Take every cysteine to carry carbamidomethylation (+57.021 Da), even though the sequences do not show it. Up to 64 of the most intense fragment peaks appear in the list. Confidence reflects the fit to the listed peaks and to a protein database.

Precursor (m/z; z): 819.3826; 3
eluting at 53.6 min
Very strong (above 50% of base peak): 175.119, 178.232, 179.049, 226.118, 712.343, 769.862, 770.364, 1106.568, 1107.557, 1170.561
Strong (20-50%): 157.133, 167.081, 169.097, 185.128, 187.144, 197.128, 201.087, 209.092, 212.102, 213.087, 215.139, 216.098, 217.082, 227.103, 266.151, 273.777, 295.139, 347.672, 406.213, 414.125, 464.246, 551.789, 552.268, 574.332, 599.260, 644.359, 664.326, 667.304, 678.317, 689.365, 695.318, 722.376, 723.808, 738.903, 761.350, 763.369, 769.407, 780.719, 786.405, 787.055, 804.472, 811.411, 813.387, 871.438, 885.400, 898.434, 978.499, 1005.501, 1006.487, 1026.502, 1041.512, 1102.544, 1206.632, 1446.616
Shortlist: {"HGSMVSLVSGASGY[+79.9663]SATSTSSFKK": "outside chance, 25%", "HGSMVSLVSGASGYSATS[+79.9663]TSSFKK": "outside chance, 15%", "HGSMVSLVSGASGYS[+79.9663]ATSTSSFKK": "outside chance, 10%", "HGSMVSLVSGASGYSAT[+79.9663]STSSFKK": "outside chance, 10%"}
Same sequence; the site is what is uncertain.
Observed mass: 2455.126 Da
Fragment matches under the best match:
712.343	b(7)+
1170.561	b(13)+
811.411	b(8)+
347.672	b(7)-H2O++
599.260	b(6)+
1026.502	b(11)+
406.213	b(8)++

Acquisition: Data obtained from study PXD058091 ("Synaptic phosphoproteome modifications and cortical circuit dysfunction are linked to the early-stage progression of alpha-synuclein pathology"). The analysed material came from Mus musculus. Digestion protease: trypsin. These are HCD spectra acquired on Orbitrap Fusion Lumos.